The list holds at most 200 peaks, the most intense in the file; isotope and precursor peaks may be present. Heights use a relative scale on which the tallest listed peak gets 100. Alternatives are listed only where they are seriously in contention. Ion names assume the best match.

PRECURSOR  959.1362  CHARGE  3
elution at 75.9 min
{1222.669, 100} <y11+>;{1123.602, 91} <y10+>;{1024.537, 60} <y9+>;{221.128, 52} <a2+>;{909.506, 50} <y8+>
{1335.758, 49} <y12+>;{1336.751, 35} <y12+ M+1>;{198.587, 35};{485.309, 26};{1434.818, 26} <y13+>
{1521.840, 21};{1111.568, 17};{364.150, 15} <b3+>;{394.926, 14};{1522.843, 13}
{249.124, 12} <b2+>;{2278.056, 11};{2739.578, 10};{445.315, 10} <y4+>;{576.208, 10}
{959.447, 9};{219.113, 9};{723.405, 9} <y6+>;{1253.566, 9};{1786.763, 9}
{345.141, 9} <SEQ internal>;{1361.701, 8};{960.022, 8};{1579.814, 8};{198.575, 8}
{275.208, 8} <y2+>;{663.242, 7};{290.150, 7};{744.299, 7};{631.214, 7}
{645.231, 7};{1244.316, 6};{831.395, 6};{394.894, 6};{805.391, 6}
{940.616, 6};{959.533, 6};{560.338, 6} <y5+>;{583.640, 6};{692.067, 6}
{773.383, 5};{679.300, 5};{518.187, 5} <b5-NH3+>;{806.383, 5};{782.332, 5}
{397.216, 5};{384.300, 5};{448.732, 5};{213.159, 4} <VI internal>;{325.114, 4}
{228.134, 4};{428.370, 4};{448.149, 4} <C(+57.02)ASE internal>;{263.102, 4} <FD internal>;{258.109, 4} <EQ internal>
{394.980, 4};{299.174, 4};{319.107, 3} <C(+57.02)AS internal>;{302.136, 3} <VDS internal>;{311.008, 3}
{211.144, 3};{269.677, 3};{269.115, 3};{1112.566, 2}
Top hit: TFDNGMIC(+57.02)ASEQSVIVVDSVYDAVKK (confidence 99%)
Mass error: +3.1 ppm
Share of listed intensity explained: 60%
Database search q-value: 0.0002
Precursor neutral mass: 2874.387 Da
Order not shown by the fragments: T1-F2, N4-S13, S19-V20, A23-V24

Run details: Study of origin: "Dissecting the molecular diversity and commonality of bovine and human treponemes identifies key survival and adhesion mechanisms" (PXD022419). Sample conditions: organism: Treponema phagedenis; material: cell pellet. The sample was digested using trypsin. The data come from Q Exactive.